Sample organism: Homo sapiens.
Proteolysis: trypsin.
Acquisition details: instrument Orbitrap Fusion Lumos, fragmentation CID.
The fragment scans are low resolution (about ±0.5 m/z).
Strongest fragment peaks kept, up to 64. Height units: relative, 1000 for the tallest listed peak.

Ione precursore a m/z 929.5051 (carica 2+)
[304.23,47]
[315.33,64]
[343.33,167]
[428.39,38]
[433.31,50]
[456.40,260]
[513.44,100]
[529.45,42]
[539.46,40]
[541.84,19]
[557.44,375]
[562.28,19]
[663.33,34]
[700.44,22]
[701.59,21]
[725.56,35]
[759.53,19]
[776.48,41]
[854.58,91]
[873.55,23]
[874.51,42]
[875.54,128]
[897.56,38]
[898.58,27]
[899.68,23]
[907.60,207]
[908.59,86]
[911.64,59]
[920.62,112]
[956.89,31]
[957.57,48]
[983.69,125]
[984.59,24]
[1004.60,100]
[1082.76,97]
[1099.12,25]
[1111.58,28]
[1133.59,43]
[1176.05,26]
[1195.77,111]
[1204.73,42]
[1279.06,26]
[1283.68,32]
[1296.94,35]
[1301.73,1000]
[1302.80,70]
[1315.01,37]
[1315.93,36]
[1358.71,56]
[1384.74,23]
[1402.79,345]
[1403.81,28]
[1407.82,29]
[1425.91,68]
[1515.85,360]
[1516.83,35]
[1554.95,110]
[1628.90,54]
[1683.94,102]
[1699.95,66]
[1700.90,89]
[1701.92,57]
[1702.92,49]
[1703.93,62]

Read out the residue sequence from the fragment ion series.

The precursor appears at m/z 929.5051 with charge 2+; its neutral mass is 1856.996 Da.

Stepping through the y ions from the C-terminus, beginning from water plus a proton (19.018):
y2 304.23: +285.21 = a mass that would fit E + R, or V + W
y3 433.31: +129.08 = E
y4 562.28: +128.97 = E
y5 663.33: +101.05 = T
y6 776.48: +113.15 = L/I
y7 875.54: +99.06 = V
y8 1004.60: +129.06 = E
y9 1133.59: +128.99 = E
y10 1204.73: +71.14 = A
y11 1301.73: +97.00 = P
y12 1402.79: +101.06 = T
y13 1515.85: +113.06 = L/I
What remains between the final y ion and the whole peptide (MH+)? 342.15 = L/I with the terminal +229.16

The b series goes from the N-terminus, and its starting value is a proton (1.007):
b1 343.33: +342.32 = L/I with the terminal +229.16
b2 456.40: +113.07 = L/I
b3 557.44: +101.04 = T
b5 725.56: +168.12 = a mass that would fit A + P
b6 854.58: +129.02 = E
b7 983.69: +129.11 = E
b8 1082.76: +99.07 = V
b9 1195.77: +113.01 = L/I
b10 1296.94: +101.17 = T
b11 1425.91: +128.97 = E
b12 1554.95: +129.04 = E
b13 1683.94: +128.99 = E
What remains between the final b ion and the whole peptide (MH+, less water)? 156.05 = R

Peptide matched to the spectrum: [+229.1629]-LLTPAEEVLTEEER, computed mass 1856.993 Da. The masses do not tell L from I, so that choice is not read from the ladders.

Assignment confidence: 99%
Ion assignments: y2 at 304.23 | a1 at 315.33 | b1 at 343.33 | a2 at 428.39 | y3 at 433.31 | b2 at 456.40 | a3 at 529.45 | b3-18 at 539.46 | b3 at 557.44 | y4 at 562.28 | y5 at 663.33 | b5 at 725.56 | y6-17 at 759.53 | y6 at 776.48 | b6 at 854.58 | y7 at 875.54 | precursor-18(2+) at 920.62 | b7 at 983.69 | b7 isotope at 984.59 | y8 at 1004.60 | b8 at 1082.76 | y9 at 1133.59 | b9 at 1195.77 | y10 at 1204.73 | y11-18 at 1283.68 | b10 at 1296.94 | y11 at 1301.73 | y11 isotope at 1302.80 | y12-18 at 1384.74 | y12 at 1402.79 | y12 isotope at 1403.81 | b11-18 at 1407.82 | b11 at 1425.91 | y13 at 1515.85 | y13 isotope at 1516.83 | b12 at 1554.95 | b13 at 1683.94